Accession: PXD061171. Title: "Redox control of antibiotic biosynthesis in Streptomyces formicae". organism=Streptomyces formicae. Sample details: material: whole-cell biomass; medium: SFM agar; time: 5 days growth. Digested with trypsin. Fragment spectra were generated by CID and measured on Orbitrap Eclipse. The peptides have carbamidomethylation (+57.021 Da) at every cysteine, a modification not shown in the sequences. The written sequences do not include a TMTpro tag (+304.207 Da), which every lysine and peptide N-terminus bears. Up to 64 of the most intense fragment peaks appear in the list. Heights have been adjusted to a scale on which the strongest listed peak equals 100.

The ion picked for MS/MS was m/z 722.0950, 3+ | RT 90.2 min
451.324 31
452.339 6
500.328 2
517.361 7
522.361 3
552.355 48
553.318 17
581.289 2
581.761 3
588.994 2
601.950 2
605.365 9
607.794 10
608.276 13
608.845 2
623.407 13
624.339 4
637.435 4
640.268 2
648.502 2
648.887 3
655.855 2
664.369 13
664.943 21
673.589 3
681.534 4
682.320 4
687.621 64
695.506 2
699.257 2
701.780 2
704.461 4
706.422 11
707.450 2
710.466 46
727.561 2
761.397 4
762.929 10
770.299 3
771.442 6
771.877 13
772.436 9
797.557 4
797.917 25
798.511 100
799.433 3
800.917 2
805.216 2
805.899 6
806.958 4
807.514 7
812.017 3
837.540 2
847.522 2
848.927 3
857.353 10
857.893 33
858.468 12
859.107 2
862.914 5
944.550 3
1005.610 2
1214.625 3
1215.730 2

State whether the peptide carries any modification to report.
No modification to report.

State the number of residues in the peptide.
Number of residues: 15.

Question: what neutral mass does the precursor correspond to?
Mass (neutral) 2163.263 Da, computed as (m/z − 1.00728) × 3.

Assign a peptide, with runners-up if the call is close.
1. IVPLADDGELLTATK [99%]

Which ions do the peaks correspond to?
451.324: y1
517.361: b2
552.355: y2
605.365: y3-H2O
623.407: y3
706.422: y4-H2O
707.450: y4-NH3
798.511: b5
837.540: y5
1214.625: b9

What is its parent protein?
Uroporphyrinogen-III synthase / response regulator (KY5_3114c, A0A291Q926), residues 52 to 66.

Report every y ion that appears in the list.
y1, y2, y3 and y5.